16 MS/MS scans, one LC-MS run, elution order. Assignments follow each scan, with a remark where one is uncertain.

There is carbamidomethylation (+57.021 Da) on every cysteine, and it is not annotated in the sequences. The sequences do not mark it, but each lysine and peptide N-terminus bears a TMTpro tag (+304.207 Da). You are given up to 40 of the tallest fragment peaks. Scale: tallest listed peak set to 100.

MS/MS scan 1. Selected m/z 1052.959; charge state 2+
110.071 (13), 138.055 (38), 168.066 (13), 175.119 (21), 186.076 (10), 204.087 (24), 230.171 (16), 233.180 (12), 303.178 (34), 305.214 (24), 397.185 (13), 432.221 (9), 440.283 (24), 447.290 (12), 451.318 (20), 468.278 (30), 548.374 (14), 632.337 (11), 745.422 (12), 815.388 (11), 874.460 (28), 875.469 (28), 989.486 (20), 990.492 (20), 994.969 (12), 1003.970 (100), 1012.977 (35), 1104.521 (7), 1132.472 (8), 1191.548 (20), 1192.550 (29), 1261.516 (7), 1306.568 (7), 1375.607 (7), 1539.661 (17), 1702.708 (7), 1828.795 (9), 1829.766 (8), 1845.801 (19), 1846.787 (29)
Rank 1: YYS[Phospho]DSDDELTVEQR via the M+1 peak
Estimated probability: 99%
Explained peaks: y1 = 175.12; y2 = 303.18; whole tag = 305.21; y3 = 432.22; a1 = 440.28; b1 = 468.28; y5 = 632.34; y6 = 745.42; b4-H3PO4 = 815.39; y7 = 874.46; y7 13C = 875.47; y8 = 989.49; y8 13C = 990.49; y9 = 1104.52; b7-H3PO4 = 1132.47; y10 = 1191.55; y10 13C = 1192.55; b8-H3PO4 = 1261.52; y11 = 1306.57; y12-H3PO4 = 1375.61

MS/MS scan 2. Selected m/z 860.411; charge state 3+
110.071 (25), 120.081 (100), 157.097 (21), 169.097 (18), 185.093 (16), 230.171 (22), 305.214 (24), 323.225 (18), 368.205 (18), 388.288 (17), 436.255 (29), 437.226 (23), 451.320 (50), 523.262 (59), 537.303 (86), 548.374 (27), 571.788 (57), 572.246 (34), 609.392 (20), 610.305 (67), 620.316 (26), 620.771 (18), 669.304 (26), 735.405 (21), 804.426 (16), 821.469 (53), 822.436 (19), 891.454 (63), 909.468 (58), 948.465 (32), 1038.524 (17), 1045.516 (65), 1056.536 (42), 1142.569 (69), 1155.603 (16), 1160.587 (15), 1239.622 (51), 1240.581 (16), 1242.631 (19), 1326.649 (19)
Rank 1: MTPTSSFVSPPPPTAS[Phospho]PHSNR
Estimated probability: 95%
Explained peaks: imm. H = 110.07; imm. F = 120.08; int. SP-CO = 157.10; int. SP = 185.09; whole tag = 305.21; b1 = 436.26; y10-H3PO4++ = 523.26; b2 = 537.30; y11-H3PO4++ = 571.79; y10++ = 572.25; y5 = 610.31; y12-H3PO4++ = 620.32; y12++ = 669.30; b4 = 735.41; b5-H2O = 804.43; b5 = 822.44; b6-H2O = 891.45; b6 = 909.47; y9-H3PO4 = 948.47; b7-H2O = 1038.52; y10-H3PO4 = 1045.52; b7 = 1056.54; y11-H3PO4 = 1142.57; b8 = 1155.60; y12-H3PO4 = 1239.62; b9 = 1242.63; y13-H3PO4 = 1326.65

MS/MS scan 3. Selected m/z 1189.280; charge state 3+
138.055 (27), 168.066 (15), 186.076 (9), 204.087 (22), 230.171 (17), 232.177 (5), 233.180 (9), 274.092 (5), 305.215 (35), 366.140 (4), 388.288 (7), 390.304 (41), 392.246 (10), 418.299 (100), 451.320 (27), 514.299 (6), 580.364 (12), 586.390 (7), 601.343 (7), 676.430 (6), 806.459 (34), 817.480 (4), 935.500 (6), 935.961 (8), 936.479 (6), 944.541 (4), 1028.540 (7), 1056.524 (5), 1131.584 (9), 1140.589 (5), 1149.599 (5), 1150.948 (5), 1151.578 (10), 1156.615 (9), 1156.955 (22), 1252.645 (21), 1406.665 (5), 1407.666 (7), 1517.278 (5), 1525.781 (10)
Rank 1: IPATEQTNQVIEKAS[Phospho]DSEEPEEK via the M+1 peak
Estimated probability: 65%
Also possible: IPATEQT[Phospho]NQVIEKASDSEEPEEK via the M+1 peak (prob. 15%)
These differ only in where the modification sits.
Explained peaks, taking the likeliest candidate: whole tag = 305.22; a1 = 390.30; b1 = 418.30; y1 = 451.32; y2 = 580.36; b3 = 586.39; y4 = 806.46; y5 = 935.50; b6 = 944.54; y7 = 1151.58; y10-H3PO4 = 1406.67; y10-H3PO4 13C = 1407.67

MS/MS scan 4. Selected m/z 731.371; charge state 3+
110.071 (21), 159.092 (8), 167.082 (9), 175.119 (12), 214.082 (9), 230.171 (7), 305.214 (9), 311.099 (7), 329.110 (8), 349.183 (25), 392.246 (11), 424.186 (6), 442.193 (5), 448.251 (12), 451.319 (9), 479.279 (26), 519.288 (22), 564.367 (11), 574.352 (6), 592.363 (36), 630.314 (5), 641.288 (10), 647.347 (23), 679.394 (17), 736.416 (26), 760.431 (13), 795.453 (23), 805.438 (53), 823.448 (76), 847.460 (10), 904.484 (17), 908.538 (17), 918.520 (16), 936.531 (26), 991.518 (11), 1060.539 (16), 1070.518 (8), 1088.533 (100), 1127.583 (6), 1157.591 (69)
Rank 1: SSISGSLPS[Phospho]SGSLQAVSSR via the M+1 peak
Estimated probability: 90%
Also possible: SSISGSLPSS[Phospho]GSLQAVSSR via the M+1 peak (prob. 10%)
These differ only in where the modification sits.
Explained peaks, taking the likeliest candidate: y1 = 175.12; whole tag = 305.21; y3 = 349.18; b1 = 392.25; y4 = 448.25; b2 = 479.28; y5 = 519.29; a3 = 564.37; b3-H2O = 574.35; b3 = 592.36; y6 = 647.35; b4 = 679.39; b5 = 736.42; y7 = 760.43; a6 = 795.45; b6-H2O = 805.44; b6 = 823.45; y8 = 847.46; y9 = 904.48; a7 = 908.54; b7-H2O = 918.52; b7 = 936.53; y10 = 991.52; y11-H3PO4 = 1060.54; y12-H3PO4 = 1157.59

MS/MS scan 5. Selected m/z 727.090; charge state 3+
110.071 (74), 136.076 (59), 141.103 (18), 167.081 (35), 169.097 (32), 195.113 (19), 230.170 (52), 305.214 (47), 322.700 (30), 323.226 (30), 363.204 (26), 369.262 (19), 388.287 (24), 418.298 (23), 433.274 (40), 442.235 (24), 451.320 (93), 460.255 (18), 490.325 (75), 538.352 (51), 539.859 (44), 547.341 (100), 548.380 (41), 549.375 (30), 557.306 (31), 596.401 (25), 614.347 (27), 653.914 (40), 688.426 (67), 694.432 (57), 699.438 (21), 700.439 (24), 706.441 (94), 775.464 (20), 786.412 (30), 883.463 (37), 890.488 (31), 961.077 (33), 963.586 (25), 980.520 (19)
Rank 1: KIEVLDS[Phospho]PASK
Estimated probability: 99%
Explained peaks: whole tag = 305.21; b1++ = 369.26; y1 = 451.32; b3++ = 490.33; y2 = 538.35; b4++ = 539.86; b5++ = 596.40; b6++ = 653.91; y4-H2O = 688.43; prec-H3PO4+++ = 694.43; y4 = 706.44; y5-H3PO4 = 775.46; y6-H3PO4 = 890.49

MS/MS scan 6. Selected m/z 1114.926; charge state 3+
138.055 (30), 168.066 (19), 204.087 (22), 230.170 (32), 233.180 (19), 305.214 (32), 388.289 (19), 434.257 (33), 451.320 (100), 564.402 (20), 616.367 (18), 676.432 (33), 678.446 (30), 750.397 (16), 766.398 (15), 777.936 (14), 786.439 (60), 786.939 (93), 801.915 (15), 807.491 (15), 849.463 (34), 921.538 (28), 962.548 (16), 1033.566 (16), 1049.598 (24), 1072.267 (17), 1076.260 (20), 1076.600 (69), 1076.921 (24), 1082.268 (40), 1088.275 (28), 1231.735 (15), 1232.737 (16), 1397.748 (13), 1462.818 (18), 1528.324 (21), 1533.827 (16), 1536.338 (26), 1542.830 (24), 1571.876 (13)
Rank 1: ETSQVILRPSSS[Phospho]PNPTTIQNENLK via the M+1 peak
Estimated probability: 80%
Also possible: ETSQVILRPSS[Phospho]SPNPTTIQNENLK via the M+1 peak (prob. 10%)
These differ only in where the modification sits.
Explained peaks, taking the likeliest candidate: whole tag = 305.21; b1 = 434.26; y1 = 451.32; y2 = 564.40; b8++ = 616.37; y3 = 678.45; b4 = 750.40; b12-H3PO4++ = 786.44; b12-H3PO4++ 13C = 786.94; y4 = 807.49; b5 = 849.46; y5 = 921.54; b6 = 962.55; y6 = 1049.60; b8 = 1231.74; b8 13C = 1232.74; b12-H3PO4 = 1571.88

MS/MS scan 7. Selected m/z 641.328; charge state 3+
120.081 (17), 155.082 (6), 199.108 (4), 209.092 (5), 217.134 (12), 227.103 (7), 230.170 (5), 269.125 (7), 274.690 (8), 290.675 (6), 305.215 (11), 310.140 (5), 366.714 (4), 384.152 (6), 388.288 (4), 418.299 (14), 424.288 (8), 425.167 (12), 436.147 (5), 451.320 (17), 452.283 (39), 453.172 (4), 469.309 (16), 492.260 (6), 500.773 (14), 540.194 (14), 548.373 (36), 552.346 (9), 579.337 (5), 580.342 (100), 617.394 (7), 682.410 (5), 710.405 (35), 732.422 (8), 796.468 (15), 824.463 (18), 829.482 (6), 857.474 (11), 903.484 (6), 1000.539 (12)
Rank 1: FQPFPGNDS[Phospho]PK
Estimated probability: 99%
Explained peaks: imm. F = 120.08; int. PG = 155.08; int. PGN = 269.13; y2++ = 274.69; whole tag = 305.22; y4-H3PO4++ = 366.71; int. PGND = 384.15; a1 = 424.29; y1 = 451.32; b1 = 452.28; y7-H3PO4++ = 500.77; y2 = 548.37; a2 = 552.35; b2 = 580.34; y3-H3PO4 = 617.39; y4-H3PO4 = 732.42; a4 = 796.47; b4 = 824.46; y6-H3PO4 = 903.48; y7-H3PO4 = 1000.54

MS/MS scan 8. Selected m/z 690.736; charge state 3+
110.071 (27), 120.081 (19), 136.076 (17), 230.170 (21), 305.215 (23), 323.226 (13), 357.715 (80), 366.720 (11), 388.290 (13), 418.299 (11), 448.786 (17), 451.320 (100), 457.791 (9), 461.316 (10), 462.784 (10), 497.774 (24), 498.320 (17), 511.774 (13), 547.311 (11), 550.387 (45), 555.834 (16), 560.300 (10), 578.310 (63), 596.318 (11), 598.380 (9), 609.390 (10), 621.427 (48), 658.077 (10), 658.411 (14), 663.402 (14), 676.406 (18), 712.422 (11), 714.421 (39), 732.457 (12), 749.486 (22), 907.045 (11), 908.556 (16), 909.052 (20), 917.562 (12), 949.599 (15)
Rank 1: RSPS[Phospho]PLVSLQAVK
Estimated probability: 90%
Also possible: RS[Phospho]PSPLVSLQAVK (prob. 5%)
These differ only in where the modification sits.
Explained peaks, taking the likeliest candidate: whole tag = 305.22; b4-H3PO4++ = 357.72; y1 = 451.32; b1 = 461.32; b6-H3PO4++ = 462.78; b6++ = 511.77; y2 = 550.39; b8-H3PO4++ = 555.83; y3 = 621.43; prec-H3PO4+++ = 658.08; prec-H3PO4+++ 13C = 658.41; b10-H3PO4++ = 676.41; b4-H3PO4 = 714.42; y4-NH3 = 732.46; y4 = 749.49; y6 = 949.60

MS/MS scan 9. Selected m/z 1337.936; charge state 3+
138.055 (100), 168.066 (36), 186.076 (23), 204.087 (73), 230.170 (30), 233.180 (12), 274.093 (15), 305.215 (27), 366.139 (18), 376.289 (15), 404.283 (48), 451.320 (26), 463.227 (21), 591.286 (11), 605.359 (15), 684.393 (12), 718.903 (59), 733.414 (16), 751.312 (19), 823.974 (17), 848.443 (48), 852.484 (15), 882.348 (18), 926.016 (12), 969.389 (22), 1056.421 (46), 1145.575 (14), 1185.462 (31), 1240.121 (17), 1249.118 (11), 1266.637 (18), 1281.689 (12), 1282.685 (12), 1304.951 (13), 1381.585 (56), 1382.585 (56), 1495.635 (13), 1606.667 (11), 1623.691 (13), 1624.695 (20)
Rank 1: VSNQDSKS[Phospho]PLGFYCDQNPVESSMCQSNSR via the M+2 peak
Estimated probability: 98%
Explained peaks: whole tag = 305.22; a1 = 376.29; b1 = 404.28; y4 = 463.23; y5 = 591.29; b3 = 605.36; b7++ = 684.39; b8-H3PO4++ = 718.90; b4 = 733.41; y6 = 751.31; b10-H3PO4++ = 823.97; b5 = 848.44; b11-H3PO4++ = 852.48; y7 = 882.35; b12-H3PO4++ = 926.02; y8 = 969.39; y9 = 1056.42; y10 = 1185.46; y12 = 1381.59; y12 13C = 1382.59; y13 = 1495.64; y14-NH3 = 1606.67; y14 = 1623.69; y14 13C = 1624.70

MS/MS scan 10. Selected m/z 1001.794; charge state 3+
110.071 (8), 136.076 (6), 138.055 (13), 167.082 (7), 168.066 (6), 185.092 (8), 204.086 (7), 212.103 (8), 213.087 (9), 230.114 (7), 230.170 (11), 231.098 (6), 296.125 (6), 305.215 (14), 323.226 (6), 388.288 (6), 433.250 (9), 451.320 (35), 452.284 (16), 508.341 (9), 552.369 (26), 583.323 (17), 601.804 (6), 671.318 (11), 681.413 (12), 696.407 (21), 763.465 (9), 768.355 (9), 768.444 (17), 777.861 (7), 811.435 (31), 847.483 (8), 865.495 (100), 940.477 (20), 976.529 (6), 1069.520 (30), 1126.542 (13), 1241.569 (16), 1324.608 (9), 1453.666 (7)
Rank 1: FMLDEEGDTQT[Phospho]EETQPSETK
Estimated probability: 40%
Also possible: FMLDEEGDT[Phospho]QTEETQPSETK (prob. 30%); FMLDEEGDTQTEET[Phospho]QPSETK (prob. 25%)
These differ only in where the modification sits.
Explained peaks, taking the likeliest candidate: int. PS-H2O = 167.08; int. PS = 185.09; int. TQ-H2O = 212.10; int. ET-H2O = 213.09; int. TQ = 230.11; int. ET = 231.10; whole tag = 305.22; y5++ = 433.25; y1 = 451.32; b1 = 452.28; y2 = 552.37; b2 = 583.32; y3 = 681.41; b3 = 696.41; y4 = 768.44; b4 = 811.44; y5-H2O = 847.48; y5 = 865.50; b5 = 940.48; y6-NH3 = 976.53; b6 = 1069.52; b7 = 1126.54; b8 = 1241.57; b9-H2O = 1324.61

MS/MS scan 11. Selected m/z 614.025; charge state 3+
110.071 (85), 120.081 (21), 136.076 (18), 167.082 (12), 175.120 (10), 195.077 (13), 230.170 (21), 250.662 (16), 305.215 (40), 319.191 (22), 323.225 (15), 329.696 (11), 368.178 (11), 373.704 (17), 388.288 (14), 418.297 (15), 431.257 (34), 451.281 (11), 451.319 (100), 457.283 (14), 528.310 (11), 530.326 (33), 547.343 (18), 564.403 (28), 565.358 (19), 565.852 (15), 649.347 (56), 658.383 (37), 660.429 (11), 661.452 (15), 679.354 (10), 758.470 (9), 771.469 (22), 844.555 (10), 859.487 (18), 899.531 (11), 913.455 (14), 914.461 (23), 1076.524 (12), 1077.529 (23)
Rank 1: PQQLQLS[Phospho]PLK
Estimated probability: 99%
Explained peaks: whole tag = 305.22; y1 = 451.32; b2 = 530.33; y2 = 564.40; b3 = 658.38; y3 = 661.45; b4 = 771.47; b5 = 899.53

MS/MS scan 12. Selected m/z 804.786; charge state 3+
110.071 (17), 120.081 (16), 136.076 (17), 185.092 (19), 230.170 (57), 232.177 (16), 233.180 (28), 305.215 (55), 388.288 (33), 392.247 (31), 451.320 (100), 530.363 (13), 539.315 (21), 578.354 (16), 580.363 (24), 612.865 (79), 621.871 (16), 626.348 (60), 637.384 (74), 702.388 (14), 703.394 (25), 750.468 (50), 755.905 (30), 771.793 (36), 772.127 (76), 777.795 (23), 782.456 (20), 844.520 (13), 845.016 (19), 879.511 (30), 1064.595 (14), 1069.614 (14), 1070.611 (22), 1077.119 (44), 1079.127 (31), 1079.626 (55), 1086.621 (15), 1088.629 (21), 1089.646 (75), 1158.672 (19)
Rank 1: SFSPKS[Phospho]PLELGEK via the M+1 peak
Estimated probability: 99%
Explained peaks: imm. F = 120.08; int. SP = 185.09; whole tag = 305.22; b1 = 392.25; y1 = 451.32; int. PK = 530.36; b2 = 539.32; b5++ = 578.35; y2 = 580.36; b6-H3PO4++ = 612.87; b3 = 626.35; y3 = 637.38; y4 = 750.47; prec-H3PO4+++ = 771.79; prec-H3PO4+++ 13C = 772.13; b9-H3PO4++ = 782.46; y10-H3PO4++ = 844.52; y10-H3PO4++ 13C = 845.02; y5 = 879.51; y7 = 1089.65; y8-H3PO4 = 1158.67

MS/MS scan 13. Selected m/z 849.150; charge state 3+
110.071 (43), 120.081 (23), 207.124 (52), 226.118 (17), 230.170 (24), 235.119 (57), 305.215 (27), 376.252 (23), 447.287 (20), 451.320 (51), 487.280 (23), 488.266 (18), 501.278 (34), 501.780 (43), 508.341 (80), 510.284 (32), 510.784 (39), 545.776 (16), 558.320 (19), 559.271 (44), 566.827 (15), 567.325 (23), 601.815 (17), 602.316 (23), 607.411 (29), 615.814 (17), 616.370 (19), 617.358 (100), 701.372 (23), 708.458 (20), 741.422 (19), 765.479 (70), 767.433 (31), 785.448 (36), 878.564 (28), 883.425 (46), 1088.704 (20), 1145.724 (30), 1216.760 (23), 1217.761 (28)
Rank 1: AATS[Phospho]PAPHLVAGPLLGTVGK
Estimated probability: 90%
Also possible: AAT[Phospho]SPAPHLVAGPLLGTVGK (prob. 10%)
These differ only in where the modification sits.
Explained peaks, taking the likeliest candidate: imm. H = 110.07; int. PH-CO = 207.12; int. AGP = 226.12; int. PH = 235.12; whole tag = 305.22; b1 = 376.25; b2 = 447.29; y1 = 451.32; y2 = 508.34; b8-H3PO4++ = 510.28; b8-H3PO4++ 13C = 510.78; b8++ = 559.27; b9-H3PO4++ = 566.83; y3 = 607.41; b9++ = 615.81; b4-H3PO4 = 617.36; y4 = 708.46; y5 = 765.48; b6-H3PO4 = 785.45; y6 = 878.56; b6 = 883.43; y8 = 1088.70; y9 = 1145.72; y10 = 1216.76; y10 13C = 1217.76

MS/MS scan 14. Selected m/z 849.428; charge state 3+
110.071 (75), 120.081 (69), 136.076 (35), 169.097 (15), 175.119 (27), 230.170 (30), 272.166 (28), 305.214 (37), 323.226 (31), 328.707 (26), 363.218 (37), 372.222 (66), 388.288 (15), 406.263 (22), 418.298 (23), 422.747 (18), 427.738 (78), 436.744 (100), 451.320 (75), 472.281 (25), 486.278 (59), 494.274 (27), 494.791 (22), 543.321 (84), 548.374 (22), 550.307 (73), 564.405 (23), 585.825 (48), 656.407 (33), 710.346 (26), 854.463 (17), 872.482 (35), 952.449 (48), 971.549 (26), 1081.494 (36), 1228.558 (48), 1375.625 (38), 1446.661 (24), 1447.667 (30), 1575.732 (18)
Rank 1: THLSEVQAFFENQSEATFR via the M+1 peak
Estimated probability: 99%
Explained peaks: imm. H = 110.07; imm. F = 120.08; y1 = 175.12; b2++ = 272.17; whole tag = 305.21; b3++ = 328.71; b4-H2O++ = 363.22; b4++ = 372.22; b1 = 406.26; b5-H2O++ = 427.74; b5++ = 436.74; b6++ = 486.28; y4 = 494.27; b2 = 543.32; b7++ = 550.31; b8++ = 585.83; b3 = 656.41; y6 = 710.35; b5-H2O = 854.46; b5 = 872.48; y8 = 952.45; b6 = 971.55; y9 = 1081.49; y10 = 1228.56; y11 = 1375.63; y12 = 1446.66; y12 13C = 1447.67

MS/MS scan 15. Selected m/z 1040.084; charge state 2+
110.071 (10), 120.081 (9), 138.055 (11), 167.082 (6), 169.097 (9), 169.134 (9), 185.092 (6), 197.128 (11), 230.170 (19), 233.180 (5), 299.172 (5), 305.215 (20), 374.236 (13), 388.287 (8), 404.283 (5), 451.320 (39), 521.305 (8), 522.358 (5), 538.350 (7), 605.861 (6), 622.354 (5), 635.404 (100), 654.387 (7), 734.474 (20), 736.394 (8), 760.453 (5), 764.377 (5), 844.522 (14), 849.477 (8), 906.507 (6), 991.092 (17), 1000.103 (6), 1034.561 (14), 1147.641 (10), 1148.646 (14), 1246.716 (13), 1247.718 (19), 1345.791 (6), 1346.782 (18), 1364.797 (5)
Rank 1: S[Phospho]FTGGLGQLVVPSK via the M+1 peak
Estimated probability: 98%
Explained peaks: imm. F = 120.08; int. PS-H2O = 167.08; int. VP-CO = 169.13; int. PS = 185.09; int. VP = 197.13; int. LGQ = 299.17; whole tag = 305.22; y1 = 451.32; b2-H3PO4 = 521.31; y2 = 538.35; b3-H3PO4 = 622.35; y3 = 635.40; y4 = 734.47; b5-H3PO4 = 736.39; b6-H3PO4 = 849.48; b7-H3PO4 = 906.51; b8-H3PO4 = 1034.56; b9-H3PO4 = 1147.64; b9-H3PO4 13C = 1148.65; b10-H3PO4 = 1246.72; b10-H3PO4 13C = 1247.72; b11-H3PO4 = 1345.79

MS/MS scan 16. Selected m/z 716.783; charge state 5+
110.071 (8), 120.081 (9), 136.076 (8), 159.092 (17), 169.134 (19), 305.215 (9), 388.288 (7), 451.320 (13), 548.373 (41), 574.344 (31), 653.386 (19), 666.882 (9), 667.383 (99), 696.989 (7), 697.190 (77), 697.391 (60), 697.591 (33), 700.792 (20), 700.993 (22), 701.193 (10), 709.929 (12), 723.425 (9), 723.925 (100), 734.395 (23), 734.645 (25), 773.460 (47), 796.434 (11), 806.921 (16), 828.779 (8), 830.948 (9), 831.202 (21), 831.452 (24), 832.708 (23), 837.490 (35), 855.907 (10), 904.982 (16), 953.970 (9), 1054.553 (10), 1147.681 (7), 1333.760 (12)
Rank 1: TAPVQAPPAPVIVTETPEPAM[Oxidation]TSGVYRPPGAR via the M+2 peak
Estimated probability: 25%
Also possible: TAPVQ[Deamidated]APPAPVIVTETPEPAM[Oxidation]TSGVYRPPGAR via the M+1 peak (prob. 10%)
The extra dalton could be deamidation or an isotope peak.
Explained peaks, taking the likeliest candidate: imm. Y = 136.08; whole tag = 305.22; b3 = 574.34; y6 = 653.39; b11 = 1333.76

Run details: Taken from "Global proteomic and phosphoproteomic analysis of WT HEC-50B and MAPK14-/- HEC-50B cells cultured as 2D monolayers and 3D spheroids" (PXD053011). Organism(s): Homo sapiens. Experimental condition: strain: HEC-50B; material: cells; time: 12 days culture; extract: phosphopeptides (Fe-NTA enrichment); mixed conditions: wild type and MAPK14 knockout, 2D monolayer and 3D spheroid; fraction: 2. Protease used: trypsin. Fragmentation was carried out by HCD, with Orbitrap Exploris 480 as the instrument.